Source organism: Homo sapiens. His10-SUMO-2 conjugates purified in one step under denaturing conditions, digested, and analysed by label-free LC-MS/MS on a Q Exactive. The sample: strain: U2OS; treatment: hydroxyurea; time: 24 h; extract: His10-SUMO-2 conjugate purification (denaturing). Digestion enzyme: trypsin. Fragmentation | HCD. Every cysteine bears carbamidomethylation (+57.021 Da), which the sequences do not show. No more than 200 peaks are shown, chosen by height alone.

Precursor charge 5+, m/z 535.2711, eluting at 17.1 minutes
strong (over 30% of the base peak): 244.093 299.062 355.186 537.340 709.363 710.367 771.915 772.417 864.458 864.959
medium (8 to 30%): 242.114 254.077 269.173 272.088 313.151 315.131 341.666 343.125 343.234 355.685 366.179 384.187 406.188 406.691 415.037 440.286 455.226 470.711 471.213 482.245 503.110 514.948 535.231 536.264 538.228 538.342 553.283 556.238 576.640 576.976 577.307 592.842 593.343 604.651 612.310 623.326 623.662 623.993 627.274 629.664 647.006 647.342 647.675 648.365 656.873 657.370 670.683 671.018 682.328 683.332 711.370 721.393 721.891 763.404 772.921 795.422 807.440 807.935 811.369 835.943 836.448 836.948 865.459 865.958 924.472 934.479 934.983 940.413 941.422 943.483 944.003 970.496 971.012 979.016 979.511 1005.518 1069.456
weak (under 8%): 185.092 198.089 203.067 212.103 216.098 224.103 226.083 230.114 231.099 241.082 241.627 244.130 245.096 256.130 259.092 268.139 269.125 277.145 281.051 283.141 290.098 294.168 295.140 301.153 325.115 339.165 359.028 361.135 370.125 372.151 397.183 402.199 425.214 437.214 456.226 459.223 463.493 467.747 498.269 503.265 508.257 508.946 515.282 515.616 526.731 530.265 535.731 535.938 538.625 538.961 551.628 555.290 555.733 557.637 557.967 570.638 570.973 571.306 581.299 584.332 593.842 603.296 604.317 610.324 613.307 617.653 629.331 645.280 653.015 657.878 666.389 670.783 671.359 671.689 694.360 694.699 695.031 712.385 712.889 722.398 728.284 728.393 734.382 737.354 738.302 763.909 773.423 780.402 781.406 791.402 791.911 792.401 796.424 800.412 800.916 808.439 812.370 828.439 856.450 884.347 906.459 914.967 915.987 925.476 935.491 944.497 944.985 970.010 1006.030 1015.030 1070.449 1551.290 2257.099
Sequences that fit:
1. (carb)-EAAGTTAAAGTGGATEQPPRHREHKK (confidence 90%)
Modifications: carbamylation on the N-terminus; Theoretical neutral mass: 2671.3175 Da; Bonds covered: 14 of 25; Protein's organism: Homo sapiens
Fragment matches:
mz,ion
212.103,internal-AGT-H2O
216.098,a2
226.083,b2-H2O
230.114,internal-AGT
244.093,b2
244.130,internal-TAA
245.096,b2 isotope
301.153,internal-AAGT
315.131,b3
372.151,b4
514.948,y12^3
515.282,y12^3 isotope
515.616,y12^3 2nd isotope
538.625,y13^3
538.961,y13^3 isotope
556.238,b6-H2O
557.637,y14^3
557.967,y14^3 isotope
576.640,y15^3
576.976,y15^3 isotope
577.307,y15^3 2nd isotope
584.332,y9-NH3^2
592.842,y9^2
593.343,y9^2 isotope
593.842,y9^2 2nd isotope
610.324,y16^3
627.274,b7-H2O
629.331,y17^3
645.280,b7
648.365,y10-NH3^2
653.015,y18^3
656.873,y10^2
657.370,y10^2 isotope
657.878,y10^2 2nd isotope
712.385,y11-H2O^2
712.889,y11-NH3^2
721.393,y11^2
721.891,y11^2 isotope
722.398,y11^2 2nd isotope
763.404,y12-NH3^2
763.909,y12-NH3^2 isotope
771.915,y12^2
772.417,y12^2 isotope
772.921,y12^2 2nd isotope
773.423,internal-PPRHRE
807.440,y13^2
807.935,y13^2 isotope
808.439,y13^2 2nd isotope
835.943,y14^2
836.448,y14^2 isotope
836.948,y14^2 2nd isotope
864.458,y15^2
864.959,y15^2 isotope
865.459,y15^2 2nd isotope
865.958,y15^2 3rd isotope
906.459,y16-NH3^2
934.479,y17-H2O^2
934.983,y17-H2O^2 isotope
935.491,y17-H2O^2 2nd isotope
943.483,y17^2
970.010,y18-H2O^2
970.496,y18-NH3^2
979.016,y18^2
979.511,y18^2 isotope
1005.518,y19-H2O^2